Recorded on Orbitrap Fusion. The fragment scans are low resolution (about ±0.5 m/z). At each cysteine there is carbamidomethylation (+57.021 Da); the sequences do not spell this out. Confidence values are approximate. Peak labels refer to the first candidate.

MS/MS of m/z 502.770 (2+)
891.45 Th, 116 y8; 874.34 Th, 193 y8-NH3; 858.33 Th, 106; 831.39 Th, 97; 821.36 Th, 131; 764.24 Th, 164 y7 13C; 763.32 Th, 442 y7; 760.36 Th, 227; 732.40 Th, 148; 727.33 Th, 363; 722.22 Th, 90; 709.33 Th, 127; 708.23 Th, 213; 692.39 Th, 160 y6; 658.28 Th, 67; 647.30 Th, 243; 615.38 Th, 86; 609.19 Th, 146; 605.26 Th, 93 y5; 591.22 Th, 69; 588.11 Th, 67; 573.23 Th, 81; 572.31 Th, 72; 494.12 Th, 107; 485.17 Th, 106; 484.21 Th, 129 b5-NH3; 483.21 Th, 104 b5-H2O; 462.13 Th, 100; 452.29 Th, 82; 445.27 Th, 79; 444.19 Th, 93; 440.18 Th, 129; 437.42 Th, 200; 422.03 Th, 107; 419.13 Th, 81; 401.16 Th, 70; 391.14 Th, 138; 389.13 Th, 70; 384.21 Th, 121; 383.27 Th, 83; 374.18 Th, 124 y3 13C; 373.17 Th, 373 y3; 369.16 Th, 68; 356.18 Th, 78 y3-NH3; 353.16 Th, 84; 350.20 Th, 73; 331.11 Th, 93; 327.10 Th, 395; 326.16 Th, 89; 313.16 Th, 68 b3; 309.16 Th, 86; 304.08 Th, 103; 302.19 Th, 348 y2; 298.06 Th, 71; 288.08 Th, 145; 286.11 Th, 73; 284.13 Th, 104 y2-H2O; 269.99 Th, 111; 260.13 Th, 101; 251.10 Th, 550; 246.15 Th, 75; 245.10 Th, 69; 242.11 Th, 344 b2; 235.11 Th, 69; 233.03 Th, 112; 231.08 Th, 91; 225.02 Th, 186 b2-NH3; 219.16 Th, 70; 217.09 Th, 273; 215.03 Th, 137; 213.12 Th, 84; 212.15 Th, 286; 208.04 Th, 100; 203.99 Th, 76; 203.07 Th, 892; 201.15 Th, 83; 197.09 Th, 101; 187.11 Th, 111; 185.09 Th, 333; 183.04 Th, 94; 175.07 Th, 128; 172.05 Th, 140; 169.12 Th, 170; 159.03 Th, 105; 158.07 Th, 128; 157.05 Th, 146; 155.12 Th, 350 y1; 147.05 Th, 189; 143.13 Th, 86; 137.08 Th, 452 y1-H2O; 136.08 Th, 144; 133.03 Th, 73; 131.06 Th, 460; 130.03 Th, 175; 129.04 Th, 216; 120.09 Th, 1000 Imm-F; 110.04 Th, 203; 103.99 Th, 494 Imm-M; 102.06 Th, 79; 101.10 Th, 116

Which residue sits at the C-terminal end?
That is lysine (K).

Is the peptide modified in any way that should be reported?
Modified: yes (a heavy SILAC label on K9).

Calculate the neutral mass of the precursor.
Computed: 1003.525 Da. Method: (m/z − 1.00728) × 2.

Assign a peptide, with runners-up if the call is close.
IQASTMAFK(+8)
Match probability: 99%